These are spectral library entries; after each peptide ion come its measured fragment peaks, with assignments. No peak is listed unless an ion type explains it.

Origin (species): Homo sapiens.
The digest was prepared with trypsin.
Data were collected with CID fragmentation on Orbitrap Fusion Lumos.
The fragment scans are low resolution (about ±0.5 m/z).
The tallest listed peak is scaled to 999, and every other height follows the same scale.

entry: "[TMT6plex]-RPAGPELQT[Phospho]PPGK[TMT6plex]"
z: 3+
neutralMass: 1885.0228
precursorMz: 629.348
peak_list:
  314.27: 90  # y_4^2+
  376.34: 35  # y_1
  419.32: 56  # b_6^2+
  433.27: 142  # y_2
  434.18: 11  # y_2 isotope
  530.31: 145  # y_3
  531.24: 25  # y_3 isotope
  540.12: 84  # b_8^2+
  581.32: 999  # b_9-H3PO4^2+
  609.36: 50  # y_4-H2O
  611.44: 58  # b_4
  612.48: 11  # b_4 isotope
  627.34: 21  # y_4
  710.42: 10  # y_5-H3PO4
P(correct): 0.99

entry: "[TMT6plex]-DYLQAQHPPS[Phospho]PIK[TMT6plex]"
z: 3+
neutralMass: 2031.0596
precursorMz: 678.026
peak_list:
  293.75: 49  # y_3^2+
  328.28: 178  # y_4-H3PO4^2+
  345.25: 52  # b_1
  376.41: 219  # y_1
  425.38: 416  # y_6-H3PO4^2+
  474.35: 729  # y_6^2+
  493.97: 58  # y_7-H3PO4^2+
  543.18: 559  # b_7^2+ or y_7^2+
  586.38: 999  # y_3
  587.35: 141  # y_3 isotope
  591.84: 182  # b_8^2+
  621.20: 92  # b_3
  655.42: 227  # y_4-H3PO4
  656.53: 53  # y_4-H3PO4 isotope
  674.88: 57  # b_10-H3PO4^2+
  749.34: 103  # b_4
  752.60: 202  # y_5-H3PO4
  820.40: 72  # b_5
  828.85: 72  # b_12^2+
  849.43: 151  # y_6-H3PO4
  947.40: 80  # y_6
  948.42: 510  # b_6
  949.52: 71  # b_6 isotope
  1085.55: 891  # b_7
P(correct): 0.99

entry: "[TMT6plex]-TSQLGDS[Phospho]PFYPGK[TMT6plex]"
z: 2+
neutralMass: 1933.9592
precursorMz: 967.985
peak_list:
  376.32: 125  # y_1
  512.40: 43  # y_3-H2O
  530.35: 973  # y_3
  531.17: 39  # y_3 isotope
  546.27: 133  # b_3
  631.40: 37  # a_4
  659.34: 182  # b_4
  693.33: 234  # y_4
  716.39: 81  # b_5
  813.37: 54  # b_6-H2O
  831.41: 768  # b_6
  840.31: 102  # y_5
  900.54: 975  # b_7-H3PO4
  937.43: 999  # y_6
  958.86: 308  # p-H2O^2+
  1006.44: 174  # y_7-H3PO4
  1086.50: 158  # y_7-H2O
  1104.43: 128  # y_7
  1121.54: 53  # y_8-H3PO4
  1144.57: 160  # b_9-H3PO4
  1178.48: 106  # y_9-H3PO4
  1242.60: 71  # b_9
  1291.66: 86  # y_10-H3PO4
  1307.61: 360  # b_10-H3PO4
  1377.51: 48  # a_10
  1387.52: 70  # b_10-H2O
  1405.71: 503  # b_10
  1406.88: 44  # b_10 isotope
  1506.89: 50  # y_12-H3PO4
P(correct): 0.99